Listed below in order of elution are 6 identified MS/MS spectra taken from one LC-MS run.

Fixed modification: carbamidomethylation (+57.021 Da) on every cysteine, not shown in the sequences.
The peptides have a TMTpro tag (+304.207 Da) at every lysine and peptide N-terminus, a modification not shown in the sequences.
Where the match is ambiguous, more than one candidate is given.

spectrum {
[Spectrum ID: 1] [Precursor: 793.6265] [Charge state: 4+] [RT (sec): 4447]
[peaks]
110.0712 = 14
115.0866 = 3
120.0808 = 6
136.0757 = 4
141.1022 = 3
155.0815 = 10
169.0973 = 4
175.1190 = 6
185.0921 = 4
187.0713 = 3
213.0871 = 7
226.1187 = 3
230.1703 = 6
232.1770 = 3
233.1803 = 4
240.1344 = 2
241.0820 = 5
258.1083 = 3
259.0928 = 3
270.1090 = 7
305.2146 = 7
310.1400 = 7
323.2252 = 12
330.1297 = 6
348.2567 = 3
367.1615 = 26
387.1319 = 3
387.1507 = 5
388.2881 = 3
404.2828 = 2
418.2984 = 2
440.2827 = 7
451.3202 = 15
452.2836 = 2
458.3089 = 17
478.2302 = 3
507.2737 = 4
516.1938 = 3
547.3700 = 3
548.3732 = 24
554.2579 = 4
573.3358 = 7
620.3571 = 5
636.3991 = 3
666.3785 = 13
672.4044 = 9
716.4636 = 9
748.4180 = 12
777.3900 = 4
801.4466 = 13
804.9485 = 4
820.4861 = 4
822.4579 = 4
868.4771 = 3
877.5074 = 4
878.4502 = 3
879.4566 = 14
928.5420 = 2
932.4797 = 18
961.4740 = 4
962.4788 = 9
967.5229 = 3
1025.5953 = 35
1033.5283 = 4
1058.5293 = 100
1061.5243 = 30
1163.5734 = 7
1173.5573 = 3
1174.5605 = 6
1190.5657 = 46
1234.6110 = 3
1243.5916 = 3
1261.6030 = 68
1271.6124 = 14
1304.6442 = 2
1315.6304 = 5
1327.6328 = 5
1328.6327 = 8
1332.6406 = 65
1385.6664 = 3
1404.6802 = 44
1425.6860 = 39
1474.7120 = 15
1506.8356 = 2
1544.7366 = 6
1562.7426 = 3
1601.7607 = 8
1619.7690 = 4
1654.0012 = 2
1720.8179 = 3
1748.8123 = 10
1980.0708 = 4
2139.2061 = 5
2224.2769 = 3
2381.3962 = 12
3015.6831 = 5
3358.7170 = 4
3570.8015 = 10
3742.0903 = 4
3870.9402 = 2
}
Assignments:
Imm-H: 110.0712
Imm-F: 120.0808
int. PG: 155.0815
y1: 175.1190
int. PD-CO: 185.0921
int. GE: 187.0713
int. PD: 213.0871
int. EE-H2O: 241.0820
int. EE: 259.0928
int. GPD: 270.1090
tag ion: 305.2146
int. PDP: 310.1400
int. EEA: 330.1297
int. PGPD: 367.1615
int. PCE: 387.1319
b1: 452.2836
y4: 458.3089
y5: 573.3358
b3: 666.3785
y6: 672.4044
y7: 801.4466
b5: 932.4797
y8: 961.4740
a6: 1033.5283
y9: 1058.5293
b6: 1061.5243
y10: 1173.5573
b7: 1190.5657
b8-H2O: 1243.5916
b8: 1261.6030
a9: 1304.6442
y12: 1327.6328
b9: 1332.6406
b10-H2O: 1385.6664
b11: 1474.7120
Sequences that fit:
- FVDEHEEAAAASGEPGPDPCEVDGLLR 0.99

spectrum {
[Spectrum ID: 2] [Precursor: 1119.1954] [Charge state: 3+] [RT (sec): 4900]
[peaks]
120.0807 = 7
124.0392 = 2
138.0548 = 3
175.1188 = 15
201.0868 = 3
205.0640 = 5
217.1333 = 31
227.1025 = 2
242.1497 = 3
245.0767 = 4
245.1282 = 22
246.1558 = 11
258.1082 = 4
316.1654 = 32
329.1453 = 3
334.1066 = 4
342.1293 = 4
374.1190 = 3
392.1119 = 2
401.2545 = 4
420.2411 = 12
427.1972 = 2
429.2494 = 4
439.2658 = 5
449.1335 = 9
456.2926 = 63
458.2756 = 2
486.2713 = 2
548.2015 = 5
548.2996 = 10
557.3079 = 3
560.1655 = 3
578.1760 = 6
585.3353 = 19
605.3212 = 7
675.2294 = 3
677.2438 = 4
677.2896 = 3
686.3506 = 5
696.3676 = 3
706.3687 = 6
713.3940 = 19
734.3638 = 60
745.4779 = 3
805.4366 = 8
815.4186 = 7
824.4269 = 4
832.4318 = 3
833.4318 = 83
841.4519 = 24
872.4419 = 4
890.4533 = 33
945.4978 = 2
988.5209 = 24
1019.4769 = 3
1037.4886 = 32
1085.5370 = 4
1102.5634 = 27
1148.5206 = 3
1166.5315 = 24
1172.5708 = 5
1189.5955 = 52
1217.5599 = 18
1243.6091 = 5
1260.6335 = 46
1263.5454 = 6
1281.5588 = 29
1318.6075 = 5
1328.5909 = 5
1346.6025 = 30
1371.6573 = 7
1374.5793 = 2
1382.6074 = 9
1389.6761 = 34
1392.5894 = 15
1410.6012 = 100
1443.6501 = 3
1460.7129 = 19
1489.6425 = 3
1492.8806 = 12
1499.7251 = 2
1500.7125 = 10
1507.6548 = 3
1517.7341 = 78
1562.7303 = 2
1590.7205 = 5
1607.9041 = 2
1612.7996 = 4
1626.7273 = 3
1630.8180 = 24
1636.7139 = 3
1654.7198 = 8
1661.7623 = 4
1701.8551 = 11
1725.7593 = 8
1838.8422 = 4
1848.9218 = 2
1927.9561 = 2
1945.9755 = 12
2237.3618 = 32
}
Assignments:
Imm-F: 120.0807
y1: 175.1188
int. AE: 201.0868
int. GM(+15.99): 205.0640
int. PF-CO: 217.1333
int. EP: 227.1025
int. ALG: 242.1497
int. ED: 245.0767
int. PF: 245.1282
y2: 246.1558
int. QE: 258.1082
int. PFA: 316.1654
int. GAEA: 329.1453
int. GM(+15.99)E: 334.1066
int. DEP: 342.1293
int. EDE: 374.1190
int. M(+15.99)ED: 392.1119
b1: 420.2411
int. PFAL: 429.2494
y4-NH3: 439.2658
int. GM(+15.99)ED: 449.1335
y4: 456.2926
int. PFALG: 486.2713
b2: 548.2996
int. PFALGA: 557.3079
y5: 585.3353
b3: 605.3212
y6-NH3: 696.3676
a4: 706.3687
y6: 713.3940
b4: 734.3638
a5: 805.4366
b5-H2O: 815.4186
y7-NH3: 824.4269
b5: 833.4318
y7: 841.4519
b6-H2O: 872.4419
b6: 890.4533
y8: 988.5209
b7-H2O: 1019.4769
b7: 1037.4886
y9-NH3: 1085.5370
y9: 1102.5634
b8-H2O: 1148.5206
b8: 1166.5315
y10-NH3: 1172.5708
y10: 1189.5955
b9-CH4SO: 1217.5599
y11-NH3: 1243.6091
y11: 1260.6335
b9-H2O: 1263.5454
b9: 1281.5588
b10-CH4SO: 1346.6025
y12-H2O: 1371.6573
a10: 1382.6074
y12: 1389.6761
b10-H2O: 1392.5894
b10: 1410.6012
b11-CH4SO: 1443.6501
y13: 1460.7129
b11-H2O: 1489.6425
y14-H2O: 1499.7251
y14-NH3: 1500.7125
b11: 1507.6548
y14: 1517.7341
b12-CH4SO: 1590.7205
y15-H2O: 1612.7996
a12: 1626.7273
y15: 1630.8180
b12-H2O: 1636.7139
b12: 1654.7198
b13-CH4SO: 1661.7623
y16: 1701.8551
b13: 1725.7593
b14: 1838.8422
y17: 1848.9218
y18-H2O: 1927.9561
y18: 1945.9755
Sequences that fit:
- DQGEVGM(+15.99)EDEPFALGAEASNFQQEPIAR 0.99

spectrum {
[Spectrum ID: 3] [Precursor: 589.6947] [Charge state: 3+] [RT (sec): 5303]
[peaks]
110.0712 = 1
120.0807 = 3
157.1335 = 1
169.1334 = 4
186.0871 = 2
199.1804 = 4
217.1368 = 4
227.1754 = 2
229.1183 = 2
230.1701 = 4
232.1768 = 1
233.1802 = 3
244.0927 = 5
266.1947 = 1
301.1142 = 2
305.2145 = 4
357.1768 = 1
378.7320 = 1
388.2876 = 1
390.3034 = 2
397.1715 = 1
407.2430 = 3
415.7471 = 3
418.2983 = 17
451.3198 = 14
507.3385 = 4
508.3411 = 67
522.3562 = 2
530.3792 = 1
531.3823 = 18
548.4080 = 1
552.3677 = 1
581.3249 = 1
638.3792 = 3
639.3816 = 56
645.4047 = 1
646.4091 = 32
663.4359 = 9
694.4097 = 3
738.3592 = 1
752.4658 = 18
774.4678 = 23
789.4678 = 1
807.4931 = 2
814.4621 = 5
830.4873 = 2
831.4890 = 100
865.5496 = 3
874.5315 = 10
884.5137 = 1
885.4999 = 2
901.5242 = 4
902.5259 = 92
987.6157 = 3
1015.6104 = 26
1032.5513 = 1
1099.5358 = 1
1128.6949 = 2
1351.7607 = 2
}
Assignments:
int. QG: 186.0871
int. LL-CO: 199.1804
int. LL: 227.1754
int. LD: 229.1183
int. DQ: 244.0927
int. DQG: 301.1142
tag ion: 305.2145
int. LDQ: 357.1768
a1: 390.3034
b1: 418.2983
y1: 451.3198
y2: 508.3411
b2: 531.3823
y3: 639.3816
b3: 646.4091
y4: 752.4658
b4: 774.4678
b5-NH3: 814.4621
b5: 831.4890
y5: 865.5496
a6: 874.5315
b6-H2O: 884.5137
b6-NH3: 885.4999
b6: 902.5259
a7: 987.6157
b7: 1015.6104
b8: 1128.6949
Sequences that fit:
- LLDQGALLMGK 0.99

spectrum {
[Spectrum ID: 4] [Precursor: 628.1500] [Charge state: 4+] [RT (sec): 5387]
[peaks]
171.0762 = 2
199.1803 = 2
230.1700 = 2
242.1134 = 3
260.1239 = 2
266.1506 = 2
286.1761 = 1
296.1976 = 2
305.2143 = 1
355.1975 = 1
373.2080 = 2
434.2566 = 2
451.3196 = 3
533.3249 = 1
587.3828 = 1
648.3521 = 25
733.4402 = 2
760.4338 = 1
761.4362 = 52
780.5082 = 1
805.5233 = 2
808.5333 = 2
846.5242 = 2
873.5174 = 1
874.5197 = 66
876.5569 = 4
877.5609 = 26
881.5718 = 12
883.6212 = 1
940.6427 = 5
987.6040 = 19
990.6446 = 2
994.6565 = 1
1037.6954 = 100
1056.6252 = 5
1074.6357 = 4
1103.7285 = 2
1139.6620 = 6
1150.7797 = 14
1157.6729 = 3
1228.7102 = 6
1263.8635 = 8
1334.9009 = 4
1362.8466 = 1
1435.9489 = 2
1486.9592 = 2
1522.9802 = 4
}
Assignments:
int. STA-H2O: 242.1134
int. STA: 260.1239
int. TAL: 286.1761
tag ion: 305.2143
int. ISTA: 373.2080
b1: 434.2566
y1: 451.3196
b2: 533.3249
int. PGK: 587.3828
b3: 648.3521
a4: 733.4402
b4: 761.4362
a5: 846.5242
b5: 874.5197
y2: 883.6212
y3: 940.6427
b6: 987.6040
y4: 1037.6954
b7-H2O: 1056.6252
b7: 1074.6357
y5: 1150.7797
b8-H2O: 1157.6729
b9-H2O: 1228.7102
y6: 1263.8635
y7: 1334.9009
y8: 1435.9489
y9: 1522.9802
Sequences that fit:
- EVDILISTALIPGKK 0.99

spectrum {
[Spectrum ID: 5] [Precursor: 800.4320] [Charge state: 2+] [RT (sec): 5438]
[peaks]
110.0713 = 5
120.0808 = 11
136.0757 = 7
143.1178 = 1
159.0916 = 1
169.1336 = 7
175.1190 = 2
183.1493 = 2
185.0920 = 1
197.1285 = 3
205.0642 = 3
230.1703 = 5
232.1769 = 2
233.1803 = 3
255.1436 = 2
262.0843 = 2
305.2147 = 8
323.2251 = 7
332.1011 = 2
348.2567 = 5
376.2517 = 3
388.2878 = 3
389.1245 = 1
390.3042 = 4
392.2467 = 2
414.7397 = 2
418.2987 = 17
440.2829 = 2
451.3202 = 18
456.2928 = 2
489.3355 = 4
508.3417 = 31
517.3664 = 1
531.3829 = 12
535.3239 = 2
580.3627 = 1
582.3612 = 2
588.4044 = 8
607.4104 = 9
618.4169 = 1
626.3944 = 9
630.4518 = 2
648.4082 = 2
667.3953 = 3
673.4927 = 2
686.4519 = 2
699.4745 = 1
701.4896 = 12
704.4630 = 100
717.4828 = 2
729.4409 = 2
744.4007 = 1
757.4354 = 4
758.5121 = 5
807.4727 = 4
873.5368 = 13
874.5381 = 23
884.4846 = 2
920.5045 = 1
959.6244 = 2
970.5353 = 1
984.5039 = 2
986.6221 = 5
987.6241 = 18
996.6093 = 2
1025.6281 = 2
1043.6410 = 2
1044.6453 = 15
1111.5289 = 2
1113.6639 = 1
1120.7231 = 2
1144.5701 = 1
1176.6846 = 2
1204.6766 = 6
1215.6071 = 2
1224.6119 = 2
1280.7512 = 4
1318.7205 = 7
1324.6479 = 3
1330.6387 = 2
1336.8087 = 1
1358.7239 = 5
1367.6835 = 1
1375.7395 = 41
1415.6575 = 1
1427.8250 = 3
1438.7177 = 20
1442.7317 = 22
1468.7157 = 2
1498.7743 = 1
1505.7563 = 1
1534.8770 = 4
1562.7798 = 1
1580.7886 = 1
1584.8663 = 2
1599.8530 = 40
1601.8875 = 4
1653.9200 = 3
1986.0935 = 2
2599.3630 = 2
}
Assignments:
Imm-Y: 136.0757
y1: 175.1190
y2-NH3: 255.1436
tag ion: 305.2147
a1: 348.2567
b1: 376.2517
y4: 456.2928
b2: 489.3355
b5: 884.4846
y9: 1111.5289
b7: 1144.5701
b8: 1215.6071
y10: 1224.6119
precursor: 1599.8530
Sequences that fit:
- ALTYMMEALPR 0.90
Likely interfering peptide: ILGLGDLGCNGM(+15.99)GIPVGK, 3+, precursor 799.12. Ions: y1 451.3202, y2 508.3417, b2 531.3829, b3 588.4044, y3 607.4104, b4 701.4896, y4 704.4630, b5 758.5121, b6 873.5368, b7 986.6221, b8 1043.6410

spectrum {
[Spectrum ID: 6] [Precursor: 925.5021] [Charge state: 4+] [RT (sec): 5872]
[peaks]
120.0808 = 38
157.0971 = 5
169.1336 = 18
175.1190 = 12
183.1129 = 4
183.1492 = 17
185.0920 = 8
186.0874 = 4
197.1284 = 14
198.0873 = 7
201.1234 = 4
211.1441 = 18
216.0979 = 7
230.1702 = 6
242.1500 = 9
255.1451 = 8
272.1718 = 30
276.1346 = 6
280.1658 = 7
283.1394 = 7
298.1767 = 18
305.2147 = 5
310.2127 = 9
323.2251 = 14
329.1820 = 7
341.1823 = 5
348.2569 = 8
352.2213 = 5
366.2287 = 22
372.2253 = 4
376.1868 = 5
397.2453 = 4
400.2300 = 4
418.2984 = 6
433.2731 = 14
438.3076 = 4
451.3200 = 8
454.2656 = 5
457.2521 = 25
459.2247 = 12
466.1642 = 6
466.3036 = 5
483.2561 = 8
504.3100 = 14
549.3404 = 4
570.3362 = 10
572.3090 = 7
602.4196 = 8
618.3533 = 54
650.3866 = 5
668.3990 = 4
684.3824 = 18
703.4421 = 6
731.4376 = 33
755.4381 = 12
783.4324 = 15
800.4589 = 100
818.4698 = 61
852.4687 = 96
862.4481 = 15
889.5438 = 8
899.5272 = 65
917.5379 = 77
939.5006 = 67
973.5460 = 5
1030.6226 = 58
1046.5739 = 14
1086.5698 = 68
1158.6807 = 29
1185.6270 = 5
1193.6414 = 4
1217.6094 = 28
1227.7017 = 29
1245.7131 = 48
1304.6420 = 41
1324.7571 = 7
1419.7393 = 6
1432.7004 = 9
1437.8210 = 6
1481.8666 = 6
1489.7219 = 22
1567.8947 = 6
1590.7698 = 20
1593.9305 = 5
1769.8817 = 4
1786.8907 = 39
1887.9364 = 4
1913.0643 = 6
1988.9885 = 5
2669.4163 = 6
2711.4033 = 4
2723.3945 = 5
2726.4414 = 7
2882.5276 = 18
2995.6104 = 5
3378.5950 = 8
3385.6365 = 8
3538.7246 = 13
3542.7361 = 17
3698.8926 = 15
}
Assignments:
Imm-F: 120.0808
int. VG: 157.0971
int. PV-CO: 169.1336
y1: 175.1190
int. IS-H2O: 183.1129
int. PL-CO: 183.1492
int. SP: 185.0920
int. AN: 186.0874
int. PV: 197.1284
int. QS-H2O: 198.0873
int. IS: 201.1234
int. PL: 211.1441
int. QS: 216.0979
int. LQ: 242.1500
y2-NH3: 255.1451
y2: 272.1718
int. SPL-H2O: 280.1658
int. PAN: 283.1394
int. SPL: 298.1767
tag ion: 305.2147
int. PLV: 310.2127
int. LQS: 329.1820
int. SPLV: 397.2453
y3: 400.2300
b1: 433.2731
y4: 457.2521
int. PLVGV: 466.3036
int. PVTGQ: 483.2561
b2: 504.3100
y5: 570.3362
b3: 618.3533
y6: 684.3824
a4: 703.4421
b4: 731.4376
b5-H2O: 800.4589
b5: 818.4698
y8: 852.4687
a6: 889.5438
b6-H2O: 899.5272
b6: 917.5379
y9: 939.5006
b7: 1030.6226
y10: 1086.5698
b8: 1158.6807
y11: 1217.6094
b9-H2O: 1227.7017
b9: 1245.7131
y12: 1304.6420
b10-H2O: 1324.7571
y13: 1432.7004
y14: 1489.7219
y15: 1590.7698
b13-H2O: 1593.9305
y17: 1786.8907
y18: 1887.9364
y19: 1988.9885
Sequences that fit:
- QANISVLQSPLVGVTTPVTGQSMFSPANIGQPR 0.99

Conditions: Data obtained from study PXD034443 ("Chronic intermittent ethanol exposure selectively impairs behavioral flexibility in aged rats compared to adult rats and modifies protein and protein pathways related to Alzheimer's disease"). The analysed material came from Rattus norvegicus. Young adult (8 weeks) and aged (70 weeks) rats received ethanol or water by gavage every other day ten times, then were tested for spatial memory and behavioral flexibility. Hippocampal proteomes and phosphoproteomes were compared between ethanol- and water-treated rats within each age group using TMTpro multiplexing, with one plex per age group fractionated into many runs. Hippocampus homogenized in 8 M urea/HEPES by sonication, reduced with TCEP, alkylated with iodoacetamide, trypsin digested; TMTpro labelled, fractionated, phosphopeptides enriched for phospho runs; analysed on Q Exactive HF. Enzyme: trypsin. Spectra from Q Exactive HF.